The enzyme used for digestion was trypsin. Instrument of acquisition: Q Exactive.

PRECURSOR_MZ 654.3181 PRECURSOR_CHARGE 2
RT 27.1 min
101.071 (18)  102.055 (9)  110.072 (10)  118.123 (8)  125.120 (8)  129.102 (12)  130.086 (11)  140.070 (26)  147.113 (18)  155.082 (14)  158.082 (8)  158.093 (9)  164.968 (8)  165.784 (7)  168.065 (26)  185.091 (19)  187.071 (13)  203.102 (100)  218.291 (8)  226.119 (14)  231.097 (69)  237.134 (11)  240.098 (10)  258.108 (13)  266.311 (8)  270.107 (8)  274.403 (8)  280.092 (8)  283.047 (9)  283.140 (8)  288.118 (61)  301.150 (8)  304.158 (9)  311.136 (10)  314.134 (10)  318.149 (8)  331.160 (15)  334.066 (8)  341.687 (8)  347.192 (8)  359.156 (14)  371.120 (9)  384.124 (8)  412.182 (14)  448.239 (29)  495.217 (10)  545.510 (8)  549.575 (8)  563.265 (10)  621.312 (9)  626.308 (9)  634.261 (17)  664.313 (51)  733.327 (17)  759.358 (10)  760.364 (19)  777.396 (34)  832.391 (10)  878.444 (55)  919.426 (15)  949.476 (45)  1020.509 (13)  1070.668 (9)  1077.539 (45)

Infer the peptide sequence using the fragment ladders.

Taking the precursor at m/z 654.3181 with its charge of 2+, we get a neutral mass of 1306.622 Da.

y series | from C-terminus | start H2O + H+ (19.018):
y1 147.113: +128.095 = K
y3 347.192: +200.079 = perhaps A + E (order unknown)
y4 448.239: +101.047 = T
y5 563.265: +115.026 = D
y6 664.313: +101.048 = T
y7 777.396: +113.083 = L/I
y8 878.444: +101.048 = T
y9 949.476: +71.032 = A
y? 1077.539: +128.063 = perhaps Q, or A + G (order unknown)
Last y ion to MH+: 230.09 = perhaps E + T, or M + V (order unknown)

Stepping through the b ions from the N-terminus, beginning from a proton (1.007):
b2 231.097: +230.090 = perhaps E + T, or M + V (order unknown)
b3 288.118: +57.021 = G
b4 359.156: +71.038 = A

Combined: [230.090 Da]GAATLTDT[200.079 Da]K. These steps give only the mass of each gap. L is written for L/I.

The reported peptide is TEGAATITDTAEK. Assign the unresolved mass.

The gap of 230.090 is TE, calculated 230.090.
The gap of 200.079 is AE, calculated 200.080.
Calculated mass 1306.625 Da; observed 1306.622 Da.

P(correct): 99%
Fragment matches: 102.055: immonium E; 129.102: y1-H2O; 130.086: y1-NH3; 147.113: y1; 187.071: int(EG); 203.102: a2; 231.097: b2; 240.098: int(EGA-H2O); 258.108: int(EGA); 270.107: b3-H2O; 288.118: b3; 301.150: int(GAAT); 331.160: a4; 347.192: y3; 359.156: b4; 412.182: b5-H2O; 448.239: y4; 563.265: y5; 626.308: b7-H2O; 664.313: y6; 760.364: y7-NH3; 777.396: y7; 878.444: y8; 949.476: y9; 1077.539: y11
Likely also present: SDGESVVC[+57.0215]DSPR (2+, m/z 654.28): 634.261: y5; 733.327: y6; 832.391: y7; 919.426: y8